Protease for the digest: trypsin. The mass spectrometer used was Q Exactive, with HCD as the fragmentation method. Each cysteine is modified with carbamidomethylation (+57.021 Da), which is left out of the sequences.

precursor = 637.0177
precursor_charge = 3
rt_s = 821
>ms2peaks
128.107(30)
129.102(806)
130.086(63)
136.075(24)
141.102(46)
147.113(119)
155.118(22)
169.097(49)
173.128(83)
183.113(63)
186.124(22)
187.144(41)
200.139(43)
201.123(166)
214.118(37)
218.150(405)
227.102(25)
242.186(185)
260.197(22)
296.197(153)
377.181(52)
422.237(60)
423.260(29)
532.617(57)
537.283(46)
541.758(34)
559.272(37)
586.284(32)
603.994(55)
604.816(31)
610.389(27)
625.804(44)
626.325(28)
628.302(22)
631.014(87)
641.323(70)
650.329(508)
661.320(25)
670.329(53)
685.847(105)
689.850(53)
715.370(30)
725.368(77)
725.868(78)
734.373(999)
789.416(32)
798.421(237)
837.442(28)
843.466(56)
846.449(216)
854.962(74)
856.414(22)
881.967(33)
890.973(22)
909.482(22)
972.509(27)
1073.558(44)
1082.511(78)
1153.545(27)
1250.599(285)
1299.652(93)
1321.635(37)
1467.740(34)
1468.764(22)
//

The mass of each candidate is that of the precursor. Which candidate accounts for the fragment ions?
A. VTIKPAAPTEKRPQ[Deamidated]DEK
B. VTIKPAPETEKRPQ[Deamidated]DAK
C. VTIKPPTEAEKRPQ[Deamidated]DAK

Option B, VTIKPAPETEKRPQ[Deamidated]DAK. How many b and y ions match? 11 for A, 20 for B and 15 for C.

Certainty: 95%
Peak assignments: 147.11 is y1; 218.15 is y2; 559.27 is y5; 715.37 is y6; 843.47 is y7; 422.24 is y7²⁺; 972.51 is y8; 1073.56 is y9; 537.28 is y9²⁺; 1299.65 is y11; 650.33 is y11²⁺; 685.85 is y12²⁺; 1467.74 is y13; 734.37 is y13²⁺; 798.42 is y14²⁺; 532.62 is y14³⁺; 854.96 is y15²⁺; 603.99 is y16³⁺; 201.12 is b2; 610.39 is b6; 846.45 is b15²⁺; 881.97 is b16²⁺; 129.10 is y1-H2O; 130.09 is y1-NH3; 200.14 is y2-H2O; 641.32 is y11-H2O²⁺; 725.37 is y13-H2O²⁺; 789.42 is y14-H2O²⁺; 183.11 is b2-H2O; 296.20 is b3-H2O; 837.44 is b15-H2O²⁺; 173.13 is a2; 631.01 is p-H2O³⁺; 141.10 is internal PA-CO; 169.10 is internal PA; 227.10 is internal PE; 242.19 is internal IK; 725.87 is y13-H2O²⁺ 13C